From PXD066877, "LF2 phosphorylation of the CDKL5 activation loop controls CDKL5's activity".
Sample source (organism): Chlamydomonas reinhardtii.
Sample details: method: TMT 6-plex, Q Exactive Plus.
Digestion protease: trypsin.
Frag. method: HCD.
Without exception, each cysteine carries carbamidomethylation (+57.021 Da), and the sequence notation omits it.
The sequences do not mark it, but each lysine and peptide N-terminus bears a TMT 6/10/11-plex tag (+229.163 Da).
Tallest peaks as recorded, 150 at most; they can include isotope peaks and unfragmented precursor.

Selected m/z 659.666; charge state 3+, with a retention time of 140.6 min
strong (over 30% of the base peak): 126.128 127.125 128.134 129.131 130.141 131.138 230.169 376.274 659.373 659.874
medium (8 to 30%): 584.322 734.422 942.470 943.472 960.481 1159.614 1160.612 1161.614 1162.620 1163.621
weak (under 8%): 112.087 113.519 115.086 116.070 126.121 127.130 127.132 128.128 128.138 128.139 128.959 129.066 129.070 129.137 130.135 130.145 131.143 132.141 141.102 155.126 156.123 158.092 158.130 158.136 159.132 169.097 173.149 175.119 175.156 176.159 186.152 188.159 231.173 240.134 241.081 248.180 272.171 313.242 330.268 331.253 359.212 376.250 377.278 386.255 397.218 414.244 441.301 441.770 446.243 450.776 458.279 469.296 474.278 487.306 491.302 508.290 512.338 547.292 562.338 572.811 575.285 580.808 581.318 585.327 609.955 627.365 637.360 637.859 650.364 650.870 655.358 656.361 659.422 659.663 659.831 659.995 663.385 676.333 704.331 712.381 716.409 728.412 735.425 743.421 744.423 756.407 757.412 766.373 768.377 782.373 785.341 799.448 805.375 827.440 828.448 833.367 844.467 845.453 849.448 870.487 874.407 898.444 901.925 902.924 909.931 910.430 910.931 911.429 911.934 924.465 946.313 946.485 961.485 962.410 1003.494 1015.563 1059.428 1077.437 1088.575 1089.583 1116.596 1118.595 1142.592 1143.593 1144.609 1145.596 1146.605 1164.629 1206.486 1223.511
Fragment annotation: y1 +R at 175.119, y4 +PAA at 414.244, y5++ +K at 386.255, y6++ +E at 450.776, y7 +D at 1015.563, y7++ at 508.290, y8++ +E at 572.811, y11++ +EEE at 766.373, b2 +SE at 446.243, b3 +E at 575.285, b4 +E at 704.331, b5 +E at 833.367, b6 +E at 962.410, b7 +D at 1077.437, b8 +E at 1206.486, b9++ +K at 782.373, b12++ +PAA at 901.925, y1-NH3 at 158.092, y4-NH3 at 397.218, y6-H2O++ at 441.770, b7-H2O at 1059.428, a3 at 547.292, a4 at 676.333, a5 at 805.375, prec+++ at 659.663, immonium R-NH3 at 112.087, intact tag at 230.169, reporter at 126.121, reporter at 126.128, reporter at 127.125, reporter at 127.130, reporter at 127.132, reporter at 128.128, reporter at 128.134, reporter at 128.138, reporter at 128.139, reporter at 129.131, reporter at 129.137, reporter at 130.135, reporter at 130.141, reporter at 130.145, reporter at 131.138, reporter at 131.143, reporter isotope at 132.141, intact tag isotope at 231.173, prec+++ isotope at 659.995
Leading candidate: SEEEEEDEKPAAR
Estimated confidence: strong, 90%
Modifications: only the fixed ones
Chemical formula: C76[13C]8H135N19[15N]2O33
Matched intensity: 51%
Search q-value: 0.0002
Residues the ladder does not order: S1-E2, P10-A12